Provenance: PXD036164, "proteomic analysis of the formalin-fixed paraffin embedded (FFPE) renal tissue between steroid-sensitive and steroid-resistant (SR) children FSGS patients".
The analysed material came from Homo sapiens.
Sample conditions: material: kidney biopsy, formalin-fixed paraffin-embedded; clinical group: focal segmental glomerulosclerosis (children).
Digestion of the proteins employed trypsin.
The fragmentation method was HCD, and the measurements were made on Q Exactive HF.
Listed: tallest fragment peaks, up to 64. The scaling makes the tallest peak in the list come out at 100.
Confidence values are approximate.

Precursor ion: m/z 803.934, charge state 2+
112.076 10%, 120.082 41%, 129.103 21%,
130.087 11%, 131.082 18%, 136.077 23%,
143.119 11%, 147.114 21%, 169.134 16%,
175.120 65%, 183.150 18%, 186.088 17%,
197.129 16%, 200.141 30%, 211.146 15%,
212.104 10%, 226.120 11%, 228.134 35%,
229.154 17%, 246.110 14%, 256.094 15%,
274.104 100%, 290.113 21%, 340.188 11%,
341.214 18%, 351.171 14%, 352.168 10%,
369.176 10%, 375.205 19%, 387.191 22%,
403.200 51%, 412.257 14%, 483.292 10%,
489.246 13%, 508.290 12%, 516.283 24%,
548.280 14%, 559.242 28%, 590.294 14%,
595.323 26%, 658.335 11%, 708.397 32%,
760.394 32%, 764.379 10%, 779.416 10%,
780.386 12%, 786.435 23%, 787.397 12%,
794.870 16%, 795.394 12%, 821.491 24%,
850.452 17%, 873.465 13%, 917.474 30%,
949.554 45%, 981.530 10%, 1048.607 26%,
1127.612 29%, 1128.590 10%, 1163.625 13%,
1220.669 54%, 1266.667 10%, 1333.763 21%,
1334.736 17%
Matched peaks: 175.12 y1 +R, 508.29 y4 +SFV, 595.32 y5 +S, 708.40 y6 +L, 821.49 y7 +I, 949.55 y8 +Q, 1048.61 y9 +V, 1220.67 y11 +GD, 1333.76 y12 +I, 274.10 b2 +(+57.02)-TD, 387.19 b3 +I, 559.24 b5 +GD, 256.09 b2-H2O, 369.18 b3-H2O, 131.08 a1, 246.11 a2, 200.14 VQ-CO internal, 228.13 VQ internal, 120.08 imm F
Peptide: (+57.02)-TDIGDVQILSSFVR, about even, 60% or TD(+57.02)IGDVQILSSFVR, less likely, 10%
Positional isomers that this scan does not fully resolve.
Observed mass: 1605.853 Da